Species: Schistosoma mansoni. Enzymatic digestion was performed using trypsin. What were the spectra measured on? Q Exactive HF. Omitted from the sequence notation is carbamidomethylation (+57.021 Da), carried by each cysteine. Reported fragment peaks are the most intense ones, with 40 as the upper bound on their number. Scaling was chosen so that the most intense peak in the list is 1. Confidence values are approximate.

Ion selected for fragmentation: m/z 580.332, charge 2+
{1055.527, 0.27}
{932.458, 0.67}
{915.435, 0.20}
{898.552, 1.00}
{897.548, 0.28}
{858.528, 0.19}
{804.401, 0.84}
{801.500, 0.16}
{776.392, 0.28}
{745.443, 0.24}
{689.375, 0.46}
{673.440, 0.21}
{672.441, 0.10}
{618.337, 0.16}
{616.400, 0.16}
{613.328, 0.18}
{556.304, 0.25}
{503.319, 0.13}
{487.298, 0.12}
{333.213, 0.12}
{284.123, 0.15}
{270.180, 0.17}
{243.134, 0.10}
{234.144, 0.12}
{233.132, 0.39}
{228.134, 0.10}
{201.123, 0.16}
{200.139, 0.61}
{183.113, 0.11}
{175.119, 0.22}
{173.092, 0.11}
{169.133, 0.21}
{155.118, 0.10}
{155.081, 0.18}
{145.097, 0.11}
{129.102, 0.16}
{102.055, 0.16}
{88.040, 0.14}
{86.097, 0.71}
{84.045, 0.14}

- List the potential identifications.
  ATELEIAVVSK - confident

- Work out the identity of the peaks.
  84.045 [E-18 immonium]; 86.097 [L/I immonium]; 102.055 [E immonium]; 129.102 [y1-18]; 145.097 [a2]; 155.081 [b2-18]; 173.092 [b2]; 234.144 [y2]; 270.180 [internal AVV]; 284.123 [b3-18]; 333.213 [y3]; 503.319 [y5]; 616.400 [y6]; 745.443 [y7]; 858.528 [y8]
Further peaks fit a co-eluting peptide: NLQDAMNVVR (2+), giving 175.119 [y1]; 228.134 [b2]; 487.298 [y4]; 618.337 [y5]; 689.375 [y6]; 804.401 [y7]; 932.458 [y8]